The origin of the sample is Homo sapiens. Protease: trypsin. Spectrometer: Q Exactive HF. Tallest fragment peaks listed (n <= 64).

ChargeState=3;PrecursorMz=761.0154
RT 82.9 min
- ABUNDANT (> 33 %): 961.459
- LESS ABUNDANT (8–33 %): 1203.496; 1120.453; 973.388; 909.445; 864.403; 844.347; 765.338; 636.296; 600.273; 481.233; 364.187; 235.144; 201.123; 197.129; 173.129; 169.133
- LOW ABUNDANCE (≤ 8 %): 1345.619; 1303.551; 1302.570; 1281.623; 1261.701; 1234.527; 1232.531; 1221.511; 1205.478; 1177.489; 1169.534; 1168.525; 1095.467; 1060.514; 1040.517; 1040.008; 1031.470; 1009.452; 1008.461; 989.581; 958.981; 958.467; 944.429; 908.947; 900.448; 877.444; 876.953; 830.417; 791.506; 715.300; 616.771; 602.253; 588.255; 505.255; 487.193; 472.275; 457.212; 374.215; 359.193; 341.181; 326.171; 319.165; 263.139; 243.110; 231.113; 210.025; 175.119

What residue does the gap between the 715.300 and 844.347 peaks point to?
The step is 129.047; glutamate (E) has residue mass 129.043 and matches it.

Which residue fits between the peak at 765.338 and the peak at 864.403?
Difference 99.065, in line with valine (V) (residue mass 99.068).

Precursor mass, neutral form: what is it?
2280.024 Da, where the mass equals 3 times (m/z − 1.00728).

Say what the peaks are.
175.12 [y1]; 374.22 [y3]; 505.26 [y4]; 636.30 [y5]; 765.34 [y6]; 864.40 [y7]; 961.46 [y8]; 481.23 [y8++]; 487.19 [b4]; 600.27 [b5]; 715.30 [b6]; 844.35 [b7]; 973.39 [b8]; 1120.45 [b9]; 1221.51 [b10]; 944.43 [y8-NH3]; 1031.47 [y17-NH3++]; 1203.50 [b10-H2O]; 602.25 [b10-H2O++]; 1302.57 [b11-H2O]; 1303.55 [b11-NH3]; 169.13 [internal-VP-CO]; 173.13 [internal-TV-CO]; 197.13 [internal-VP]; 201.12 [internal-TV]; 326.17 [internal-PVE]; 457.21 [internal-PVEM]; 588.26 [internal-PVEMM]

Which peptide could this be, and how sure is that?
DSFHLDEQ(deam)FTVPVEMMQAR [high]

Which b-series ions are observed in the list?
b4, b5, b6, b7, b8, b9 and b10.

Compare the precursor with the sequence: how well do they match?
The calculated m/z equals 761.0136; accordingly, the error equals +2.3 ppm.

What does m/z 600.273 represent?
The peak at m/z 600.273 comes from b5, that is, the first 5 residues (DSFHL), charge 1+.

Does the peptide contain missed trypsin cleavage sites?
No missed cleavages.